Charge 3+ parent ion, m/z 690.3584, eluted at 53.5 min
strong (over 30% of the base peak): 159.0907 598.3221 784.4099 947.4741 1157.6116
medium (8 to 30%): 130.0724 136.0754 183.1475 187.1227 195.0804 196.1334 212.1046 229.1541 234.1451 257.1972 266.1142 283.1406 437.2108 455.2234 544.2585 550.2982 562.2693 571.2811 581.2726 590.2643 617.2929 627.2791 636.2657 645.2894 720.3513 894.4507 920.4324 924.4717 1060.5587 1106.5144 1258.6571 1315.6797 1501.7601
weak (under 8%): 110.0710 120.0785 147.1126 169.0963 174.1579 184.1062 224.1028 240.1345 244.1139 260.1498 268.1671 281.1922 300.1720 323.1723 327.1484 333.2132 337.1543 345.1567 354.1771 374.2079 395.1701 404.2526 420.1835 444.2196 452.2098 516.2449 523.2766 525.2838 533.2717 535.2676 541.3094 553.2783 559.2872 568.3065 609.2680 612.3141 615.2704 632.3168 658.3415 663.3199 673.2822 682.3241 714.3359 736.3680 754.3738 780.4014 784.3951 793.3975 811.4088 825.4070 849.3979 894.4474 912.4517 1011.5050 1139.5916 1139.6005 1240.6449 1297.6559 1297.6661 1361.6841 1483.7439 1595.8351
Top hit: NPAATIWGTPLYWGHAVSK - secure, 99%
Elemental formula: C98H141N25O25
Mass error: +0.2 ppm
Bond coverage: 16 of 18
Observed mass: 2068.053 Da
Peptide ends: one end was not made by the enzyme
Residues whose order the peaks leave open: N1-P2, W13-G14
Fragment matches: y10 at 1157.61 | y8 at 947.47 | y7 at 784.41 | immonium W at 159.09 | b2 at 212.10 | y9 at 1060.56 | b6-H2O at 550.30 | y12 at 1315.68 | b3-NH3 at 266.11 | immonium Y at 136.08 | y13 at 1501.76 | y2 at 234.15 | b3 at 283.14 | b5-H2O at 437.21 | y11 at 1258.66 | b5 at 455.22 | y5 at 541.31 | b4 at 354.18 | b4-NH3 at 337.15 | y11-H2O at 1240.64 | y13-H2O at 1483.74 | b9 at 912.45 | y12-H2O at 1297.67 | y4 at 404.25 | b8 at 811.41 | a2 at 184.11 | int WGT at 345.16 | b6 at 568.31 | int PLY at 374.21 | y1 at 147.11 | int PAA at 240.13 | int PA at 169.10 | y10-H2O at 1139.60 | y12++ at 658.34 | int IW at 300.17 | y3 at 333.21 | b8-H2O at 793.40 | immonium H at 110.07 | b9-H2O at 894.45

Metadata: Cleaved with trypsin.